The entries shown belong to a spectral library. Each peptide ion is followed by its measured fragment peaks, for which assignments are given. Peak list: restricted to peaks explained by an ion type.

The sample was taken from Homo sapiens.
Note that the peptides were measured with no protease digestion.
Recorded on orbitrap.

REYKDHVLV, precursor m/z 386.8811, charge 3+
84.082	9	K-NH3 immonium
86.097	50	L/I immonium
102.055	4	E immonium
110.072	12	H immonium
118.087	15	y1
136.076	6	Y immonium
231.171	6	y2
253.094	2	internal DH
258.157	3	a2
286.153	6	b2
406.691	2	b6-NH3 2+
521.278	7	b8 2+
692.334	4	b5
801.402	23	a6
811.383	12	b6-H2O
829.399	100	b6
900.470	76	a7
910.455	10	b7-H2O
928.465	76	b7
Match probability: 0.98